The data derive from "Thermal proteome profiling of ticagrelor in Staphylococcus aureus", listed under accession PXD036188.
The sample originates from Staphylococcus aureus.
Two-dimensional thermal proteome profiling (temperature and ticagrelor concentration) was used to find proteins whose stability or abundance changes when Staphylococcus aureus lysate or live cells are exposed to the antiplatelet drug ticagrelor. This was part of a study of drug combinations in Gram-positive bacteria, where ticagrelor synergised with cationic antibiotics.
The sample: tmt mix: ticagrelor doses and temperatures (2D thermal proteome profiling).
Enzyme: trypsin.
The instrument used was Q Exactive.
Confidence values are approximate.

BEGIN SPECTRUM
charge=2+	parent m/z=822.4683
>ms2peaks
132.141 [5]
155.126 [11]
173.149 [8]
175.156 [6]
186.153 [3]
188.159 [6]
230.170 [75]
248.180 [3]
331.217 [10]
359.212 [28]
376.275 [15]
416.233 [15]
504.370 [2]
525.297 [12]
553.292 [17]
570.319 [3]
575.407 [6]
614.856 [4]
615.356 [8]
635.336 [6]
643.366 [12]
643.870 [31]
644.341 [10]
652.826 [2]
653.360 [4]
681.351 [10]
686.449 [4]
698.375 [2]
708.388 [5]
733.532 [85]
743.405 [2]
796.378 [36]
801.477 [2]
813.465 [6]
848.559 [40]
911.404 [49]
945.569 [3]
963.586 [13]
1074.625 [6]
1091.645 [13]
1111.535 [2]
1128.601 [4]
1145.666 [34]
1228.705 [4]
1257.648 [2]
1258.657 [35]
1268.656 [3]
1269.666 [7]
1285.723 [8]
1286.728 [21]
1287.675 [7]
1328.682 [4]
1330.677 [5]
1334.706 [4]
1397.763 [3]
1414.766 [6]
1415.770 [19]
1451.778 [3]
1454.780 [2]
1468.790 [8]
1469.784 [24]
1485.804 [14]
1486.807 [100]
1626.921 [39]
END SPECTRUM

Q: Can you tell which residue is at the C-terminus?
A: K = lysine.

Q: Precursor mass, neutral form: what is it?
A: Subtract 1.00728 from the m/z and multiply the result by 2: 1642.922 Da.

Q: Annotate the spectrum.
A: y2+ (733.532) | whole tag (230.170) | b6+ (911.404) | y3+ (848.559) | b5+ (796.378) | b1+ (359.212) | b3+ (553.292) | y1+ (376.275) | b2+ (416.233) | y5+ (1091.645) | y4+ (963.586) | y7++ (643.366) | a3+ (525.297) | a1+ (331.217) | b4+ (681.351) | y7+ (1285.723) | precursor-H2O++ (813.465) | y5-NH3+ (1074.625) | y6++ (614.856) | y6+ (1228.705) | a4+ (653.360) | b7+ (1268.656) | y4-H2O+ (945.569)

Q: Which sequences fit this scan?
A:
- (tmt)-EGHQDDK(tmt)K(tmt): 99%

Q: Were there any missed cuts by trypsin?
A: The enzyme failed to cut after K7, giving a count of 1.

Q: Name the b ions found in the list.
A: b1, b2, b3, b4, b5, b6 and b7.

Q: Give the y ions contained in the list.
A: y1, y2, y3, y4, y5, y6 and y7.